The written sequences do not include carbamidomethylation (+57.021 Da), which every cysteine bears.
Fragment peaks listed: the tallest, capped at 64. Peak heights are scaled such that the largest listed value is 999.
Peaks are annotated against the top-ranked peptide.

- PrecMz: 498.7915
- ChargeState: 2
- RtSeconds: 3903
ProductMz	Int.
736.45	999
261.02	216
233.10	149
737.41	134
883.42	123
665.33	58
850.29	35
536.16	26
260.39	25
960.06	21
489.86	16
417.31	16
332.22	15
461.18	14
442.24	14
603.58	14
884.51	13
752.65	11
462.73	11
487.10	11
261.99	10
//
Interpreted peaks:
260.39: y2
536.16: y4
665.33: y5
736.45: y6
883.42: y7
261.02: b2
461.18: b4
850.29: b7
233.10: a2
884.51: y7 iso1
Candidates, best first:
1. IFAEYILK (confidence 0.99)
Mods: none; Elemental formula: C50H77N9O12; Theoretical neutral mass: 995.5692 Da; Mass error: -0.7 ppm; Share of listed intensity explained: 86%; Bonds covered: 6 of 7; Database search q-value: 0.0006; Protein match: Uncharacterized protein (AVEN_10361_1, A0A8X6T7G4); Position in protein: 407-414; Measured neutral mass: 995.568 Da

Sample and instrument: The sample analysed here came from Nephila pilipes. Sample details: material: dragline silk. Enzyme used for proteolysis: trypsin. The instrument in this experiment was LTQ Orbitrap. Low-resolution MS/MS; allow 0.5 m/z on fragment masses.